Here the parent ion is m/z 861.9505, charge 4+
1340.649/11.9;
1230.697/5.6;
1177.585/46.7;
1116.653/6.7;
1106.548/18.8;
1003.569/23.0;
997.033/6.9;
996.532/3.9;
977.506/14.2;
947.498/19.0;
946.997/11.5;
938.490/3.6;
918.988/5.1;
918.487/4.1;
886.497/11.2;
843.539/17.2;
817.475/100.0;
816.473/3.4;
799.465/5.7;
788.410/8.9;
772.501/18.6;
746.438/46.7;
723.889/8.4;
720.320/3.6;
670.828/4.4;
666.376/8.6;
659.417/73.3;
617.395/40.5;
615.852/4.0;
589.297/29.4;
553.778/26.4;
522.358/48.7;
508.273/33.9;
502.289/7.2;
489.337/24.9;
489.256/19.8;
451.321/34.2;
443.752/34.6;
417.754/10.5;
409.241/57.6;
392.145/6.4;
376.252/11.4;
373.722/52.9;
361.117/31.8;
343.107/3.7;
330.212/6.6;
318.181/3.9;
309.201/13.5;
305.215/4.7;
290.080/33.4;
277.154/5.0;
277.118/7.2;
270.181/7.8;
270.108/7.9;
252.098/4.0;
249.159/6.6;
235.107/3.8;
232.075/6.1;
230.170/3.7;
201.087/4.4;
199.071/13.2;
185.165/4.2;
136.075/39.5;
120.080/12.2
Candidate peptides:
1. [+304.2071]-ALQEAC[+57.0215]EAYLVGLFEDTNLC[+57.0215]AIHAK[+304.2071]	high, 99%
Mods: a TMTpro tag on the N-terminus, carbamidomethylation on C6, carbamidomethylation on C20 and a TMTpro tag on K25
Error: +0.4 ppm
Explained intensity: 71%
Bonds covered: 23 of 24
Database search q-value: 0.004
Cleavage: one end was not made by the enzyme
Order taken from the database: L13-F14
Peaks accounted for:
1340.649/11.9 <b9>;
1230.697/5.6 <y8>;
1177.585/46.7 <b8>;
1116.653/6.7 <y7>;
1106.548/18.8 <b7>;
1003.569/23.0 <y6>;
997.033/6.9 <y15^2 isotope>;
996.532/3.9 <y15^2>;
977.506/14.2 <b6>;
947.498/19.0 <y14^2 isotope>;
946.997/11.5 <y14^2>;
938.490/3.6 <y14-NH3^2>;
918.988/5.1 <y13^2 isotope>;
918.487/4.1 <y13^2>;
886.497/11.2 <unknown>;
843.539/17.2 <y5>;
817.475/100.0 <b5>;
816.473/3.4 <unknown>;
799.465/5.7 <b5-H2O>;
788.410/8.9 <y11^2>;
772.501/18.6 <y4>;
746.438/46.7 <b4>;
723.889/8.4 <y10^2>;
720.320/3.6 <unknown>;
670.828/4.4 <unknown>;
666.376/8.6 <y9^2>;
659.417/73.3 <y3>;
617.395/40.5 <b3>;
615.852/4.0 <y8^2>;
589.297/29.4 <unknown>;
553.778/26.4 <unknown>;
522.358/48.7 <y2>;
508.273/33.9 <unknown>;
502.289/7.2 <y6^2>;
489.337/24.9 <b2>;
489.256/19.8 <unknown>;
451.321/34.2 <y1>;
443.752/34.6 <unknown>;
417.754/10.5 <unknown>;
409.241/57.6 <unknown>;
392.145/6.4 <int. FED>;
376.252/11.4 <b1>;
373.722/52.9 <unknown>;
361.117/31.8 <int. EAC[+57.0215]>;
343.107/3.7 <int. EAC[+57.0215]-H2O>;
330.212/6.6 <y3^2>;
318.181/3.9 <int. GLF>;
309.201/13.5 <unknown>;
305.215/4.7 <cleaved tag>;
290.080/33.4 <int. C[+57.0215]E>;
277.154/5.0 <int. YL>;
277.118/7.2 <int. FE>;
270.181/7.8 <int. LVG>;
270.108/7.9 <unknown>;
252.098/4.0 <unknown>;
249.159/6.6 <int. YL-CO>;
235.107/3.8 <int. AY>;
232.075/6.1 <int. AC[+57.0215]>;
230.170/3.7 <unknown>;
201.087/4.4 <int. EA>;
199.071/13.2 <unknown>;
185.165/4.2 <unknown>;
136.075/39.5 <Imm-Y>;
120.080/12.2 <Imm-F>

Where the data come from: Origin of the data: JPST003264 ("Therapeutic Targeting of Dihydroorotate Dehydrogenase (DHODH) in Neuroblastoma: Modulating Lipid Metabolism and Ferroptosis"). Origin (species): Homo sapiens. Sample conditions: strain: SK-N-BE(2)C; material: cells; medium: DMEM with 10% fetal bovine serum; mixed conditions: Regorafenib vs DMSO vehicle, DHODH shRNA knockdown vs LacZ control; fraction: fraction 7. The proteins underwent trypsin digestion. Instrument: Orbitrap Fusion Lumos, HCD.